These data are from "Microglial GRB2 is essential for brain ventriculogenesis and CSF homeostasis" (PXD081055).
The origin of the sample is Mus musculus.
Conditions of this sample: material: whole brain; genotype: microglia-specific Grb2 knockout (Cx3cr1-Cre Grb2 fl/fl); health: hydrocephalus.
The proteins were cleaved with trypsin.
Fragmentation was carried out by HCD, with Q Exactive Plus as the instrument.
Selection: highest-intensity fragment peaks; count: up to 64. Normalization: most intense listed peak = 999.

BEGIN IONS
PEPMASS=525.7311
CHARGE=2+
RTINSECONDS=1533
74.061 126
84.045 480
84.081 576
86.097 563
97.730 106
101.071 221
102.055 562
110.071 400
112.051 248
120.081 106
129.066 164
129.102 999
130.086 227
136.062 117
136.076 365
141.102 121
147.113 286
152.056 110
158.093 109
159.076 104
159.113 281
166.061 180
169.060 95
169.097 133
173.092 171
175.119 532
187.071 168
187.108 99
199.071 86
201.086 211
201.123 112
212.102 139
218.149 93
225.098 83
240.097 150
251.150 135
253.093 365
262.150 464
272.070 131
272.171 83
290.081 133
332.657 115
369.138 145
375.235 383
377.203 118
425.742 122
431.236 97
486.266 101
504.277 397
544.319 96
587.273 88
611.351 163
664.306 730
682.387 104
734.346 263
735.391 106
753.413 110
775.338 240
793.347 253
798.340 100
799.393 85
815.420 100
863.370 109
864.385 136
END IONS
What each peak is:
y1 175.12
y2 262.15
y3 375.24
y4 504.28
y5 664.31
y5++ 332.66
y6 793.35
y7 864.39
b2 187.07
y1-NH3 158.09
y4-H2O 486.27
y6-H2O 775.34
b2-H2O 169.06
b3-H2O 240.10
b4-H2O 369.14
a1 102.06
a2 159.08
imm E-H2O 84.05
imm L/I 86.10
Best hit: EGAEC[+57.0215]ELSR
ID confidence: 99%
Mods: carbamidomethylation on C5
Calculated monoisotopic mass: 1049.4448 Da
Bonds covered: 7 of 8
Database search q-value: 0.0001
Protein: Stromal interaction molecule 2 (Stim2, P83093)
Location: 309-317
Protein's organism: Mus musculus
Neutral mass: 1049.448 Da
Residues the ladder does not order: E1-G2